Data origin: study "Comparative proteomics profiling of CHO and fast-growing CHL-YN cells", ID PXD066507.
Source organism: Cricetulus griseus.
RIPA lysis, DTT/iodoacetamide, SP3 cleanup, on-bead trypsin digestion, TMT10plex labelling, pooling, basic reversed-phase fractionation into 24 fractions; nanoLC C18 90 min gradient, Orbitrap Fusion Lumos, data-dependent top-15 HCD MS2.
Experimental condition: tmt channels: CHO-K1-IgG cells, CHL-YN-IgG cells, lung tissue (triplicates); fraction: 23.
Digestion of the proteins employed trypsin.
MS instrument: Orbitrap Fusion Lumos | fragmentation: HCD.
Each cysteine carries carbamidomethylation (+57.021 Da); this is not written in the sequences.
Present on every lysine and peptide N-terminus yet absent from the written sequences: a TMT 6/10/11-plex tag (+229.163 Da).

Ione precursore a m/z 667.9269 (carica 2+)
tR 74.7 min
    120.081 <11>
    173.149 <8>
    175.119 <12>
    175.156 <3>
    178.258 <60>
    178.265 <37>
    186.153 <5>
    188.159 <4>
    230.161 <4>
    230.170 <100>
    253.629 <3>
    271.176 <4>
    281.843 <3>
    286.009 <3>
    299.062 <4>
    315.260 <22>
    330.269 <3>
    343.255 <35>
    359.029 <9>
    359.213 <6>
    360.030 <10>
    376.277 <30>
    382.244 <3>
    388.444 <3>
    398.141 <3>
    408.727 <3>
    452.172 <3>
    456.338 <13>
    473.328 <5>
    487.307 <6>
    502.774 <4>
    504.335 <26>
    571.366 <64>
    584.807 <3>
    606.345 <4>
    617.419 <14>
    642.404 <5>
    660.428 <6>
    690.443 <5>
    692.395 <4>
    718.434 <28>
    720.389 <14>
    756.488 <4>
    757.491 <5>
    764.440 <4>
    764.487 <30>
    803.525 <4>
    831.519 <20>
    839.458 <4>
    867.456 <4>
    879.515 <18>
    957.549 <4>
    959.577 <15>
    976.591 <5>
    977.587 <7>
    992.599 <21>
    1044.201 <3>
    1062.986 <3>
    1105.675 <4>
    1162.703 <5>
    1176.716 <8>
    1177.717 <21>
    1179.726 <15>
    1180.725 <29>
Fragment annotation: y1 +K at 376.277 | y2 +Q at 504.335 | y3 +L at 617.419 | y4 +F at 764.487 | y5 +D at 879.515 | y6 +I at 992.599 | b1 +L at 343.255 | b2 +I at 456.338 | b3 +D at 571.366 | b4 +F at 718.434 | b5 +L at 831.519 | b6 +Q at 959.577 | y2-NH3 at 487.307 | a1 at 315.260 | a4 at 690.443 | a5 at 803.525 | immonium F at 120.081 | tag ion at 230.170
Top candidate: LIDFLQK - 0.80; alternatively LLDFLQK - 0.15
I/L variants: identical fragment masses.